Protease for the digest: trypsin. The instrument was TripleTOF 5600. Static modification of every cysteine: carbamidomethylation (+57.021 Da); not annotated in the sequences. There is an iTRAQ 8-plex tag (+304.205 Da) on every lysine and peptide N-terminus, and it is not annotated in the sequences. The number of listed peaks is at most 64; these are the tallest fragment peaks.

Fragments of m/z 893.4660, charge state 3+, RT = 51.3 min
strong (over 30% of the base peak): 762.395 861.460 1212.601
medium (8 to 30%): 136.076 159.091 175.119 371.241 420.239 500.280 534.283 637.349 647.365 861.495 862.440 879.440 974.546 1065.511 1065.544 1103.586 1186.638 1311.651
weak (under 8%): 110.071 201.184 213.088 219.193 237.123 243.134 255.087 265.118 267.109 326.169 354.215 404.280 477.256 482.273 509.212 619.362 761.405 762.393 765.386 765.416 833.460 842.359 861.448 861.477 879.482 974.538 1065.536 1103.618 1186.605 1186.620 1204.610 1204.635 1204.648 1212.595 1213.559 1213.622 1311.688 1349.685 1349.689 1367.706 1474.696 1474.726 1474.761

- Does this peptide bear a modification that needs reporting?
  The answer is no.

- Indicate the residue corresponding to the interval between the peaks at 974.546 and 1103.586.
  Gap of 129.040 observed, consistent with residue mass 129.043 for glutamate (E).

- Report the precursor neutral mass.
  Neutral mass: 2677.376 Da; formula: (m/z − 1.00728) × 3.

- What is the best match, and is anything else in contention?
  1. DGGLDVIETYVFWNQHEPVR	0.99

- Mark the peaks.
  175.119 y1, 371.241 y3, 500.280 y4, 637.349 y5, 765.386 y6, 879.440 y7, 1065.511 y8, 1212.595 y9, 1311.651 y10, 1474.726 y11, 420.239 b1, 477.256 b2, 534.283 b3, 647.365 b4, 762.393 b5, 861.460 b6, 974.546 b7, 1103.586 b8, 1204.635 b9, 1367.706 b10, 354.215 y3-NH3, 482.273 y4-H2O, 861.448 y7-H2O, 1186.620 b9-H2O, 1349.689 b10-H2O, 833.460 a6, 237.123 internal-TY-CO, 243.134 internal-IE, 265.118 internal-TY, 267.109 internal-HE, 326.169 internal-EPV, 509.212 internal-NQHE, 110.071 imm. H, 136.076 imm. Y, 159.091 imm. W